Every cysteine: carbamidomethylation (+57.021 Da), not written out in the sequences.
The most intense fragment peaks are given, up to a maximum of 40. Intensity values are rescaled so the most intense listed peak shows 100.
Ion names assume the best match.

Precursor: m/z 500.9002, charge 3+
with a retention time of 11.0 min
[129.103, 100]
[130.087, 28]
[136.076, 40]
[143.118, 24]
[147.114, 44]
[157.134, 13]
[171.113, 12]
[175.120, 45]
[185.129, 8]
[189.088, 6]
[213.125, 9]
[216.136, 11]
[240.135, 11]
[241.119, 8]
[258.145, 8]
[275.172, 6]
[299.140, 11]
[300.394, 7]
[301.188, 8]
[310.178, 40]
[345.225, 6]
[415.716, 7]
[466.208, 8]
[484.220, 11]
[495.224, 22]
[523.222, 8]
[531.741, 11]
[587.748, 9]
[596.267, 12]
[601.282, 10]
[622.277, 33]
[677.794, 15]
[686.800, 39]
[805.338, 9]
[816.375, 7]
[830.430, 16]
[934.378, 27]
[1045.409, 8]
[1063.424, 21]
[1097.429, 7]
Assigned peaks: y_1 at 147.11; y_2 at 310.18; y_10^2 at 622.28; y_11^2 at 686.80; b_2 at 258.15; b_9^2 at 531.74; b_10^2 at 596.27; b_11^2 at 677.79; y_1-18 at 129.10; y_1-17 at 130.09; b_2-18 at 240.14; b_2-17 at 241.12; b_9-17^2 at 523.22; b_10-17^2 at 587.75; p-17^3 at 495.22; TS internal at 189.09; imm. Y at 136.08
Putative peptide: KESETSREDEYK, 0.90
Intensity explained: 60%; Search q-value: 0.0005; From protein: Protein phosphatase 1 regulatory subunit 12A (PPP1R12A, O14974); Protein's organism: Homo sapiens; Neutral mass: 1499.679 Da; Order not fixed by the main ion series: S3-D9

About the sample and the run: The sample is from Homo sapiens. Protease for the digest: trypsin. Acquisition details: instrument Q Exactive, fragmentation HCD.